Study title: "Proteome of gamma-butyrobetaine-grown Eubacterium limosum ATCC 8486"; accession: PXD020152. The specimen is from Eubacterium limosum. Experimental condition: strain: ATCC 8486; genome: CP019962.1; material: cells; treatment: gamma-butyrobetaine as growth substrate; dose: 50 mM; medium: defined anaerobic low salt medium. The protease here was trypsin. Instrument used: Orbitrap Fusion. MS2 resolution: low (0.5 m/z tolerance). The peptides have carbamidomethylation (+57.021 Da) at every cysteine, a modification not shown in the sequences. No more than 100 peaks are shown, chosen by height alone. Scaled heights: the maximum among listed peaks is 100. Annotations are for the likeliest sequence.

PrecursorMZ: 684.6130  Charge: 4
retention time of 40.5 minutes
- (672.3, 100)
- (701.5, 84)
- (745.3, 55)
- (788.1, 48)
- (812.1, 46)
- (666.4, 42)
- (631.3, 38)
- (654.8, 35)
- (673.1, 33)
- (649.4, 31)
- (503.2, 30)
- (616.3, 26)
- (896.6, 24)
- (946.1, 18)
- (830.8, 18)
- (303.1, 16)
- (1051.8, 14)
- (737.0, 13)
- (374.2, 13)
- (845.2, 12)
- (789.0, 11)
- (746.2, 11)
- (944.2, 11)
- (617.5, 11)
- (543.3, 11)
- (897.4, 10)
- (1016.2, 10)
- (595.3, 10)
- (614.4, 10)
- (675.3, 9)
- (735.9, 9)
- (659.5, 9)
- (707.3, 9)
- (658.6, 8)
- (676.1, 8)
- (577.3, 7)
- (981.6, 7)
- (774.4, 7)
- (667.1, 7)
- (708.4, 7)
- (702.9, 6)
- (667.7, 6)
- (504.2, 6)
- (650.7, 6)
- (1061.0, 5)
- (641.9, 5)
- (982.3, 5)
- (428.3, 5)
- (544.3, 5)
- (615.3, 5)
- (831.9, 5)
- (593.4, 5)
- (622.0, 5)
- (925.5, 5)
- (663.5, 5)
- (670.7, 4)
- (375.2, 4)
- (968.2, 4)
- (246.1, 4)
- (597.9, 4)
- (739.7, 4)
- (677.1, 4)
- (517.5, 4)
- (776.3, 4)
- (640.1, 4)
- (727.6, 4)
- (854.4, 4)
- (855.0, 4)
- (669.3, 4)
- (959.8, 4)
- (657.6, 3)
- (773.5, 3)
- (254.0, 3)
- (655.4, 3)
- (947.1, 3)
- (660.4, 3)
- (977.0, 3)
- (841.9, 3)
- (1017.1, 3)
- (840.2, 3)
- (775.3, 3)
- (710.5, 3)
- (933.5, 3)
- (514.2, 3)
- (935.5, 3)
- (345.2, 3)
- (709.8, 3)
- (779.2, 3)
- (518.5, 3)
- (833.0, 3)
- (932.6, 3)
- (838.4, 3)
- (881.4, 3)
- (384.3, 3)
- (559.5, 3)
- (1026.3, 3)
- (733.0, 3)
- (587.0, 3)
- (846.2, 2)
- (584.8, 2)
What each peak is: 246.1 y2, 303.1 y3, 374.2 y4, 503.2 y5, 616.3 y6, 774.4 y8, 944.2 y10, 514.2 b5, 896.6 b18++, 946.1 b19++, 1016.2 b21-H2O++, 543.3 a6, 845.2 y9 or y26-H2O+++, 375.2 y4 iso1, 504.2 y5 iso1, 617.5 y6 iso1, 775.3 y8 iso1
Best candidate: IADTLGLTALVEAHDAAEVASALEAGAR
Reliability: firm, 99%
Modified residues: none | Monoisotopic mass: 2734.4137 Da | Intensity explained: 19% | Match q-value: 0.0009 | Stretches of unproven order: I1-L5, G6-E18, S21-A22, A27-R28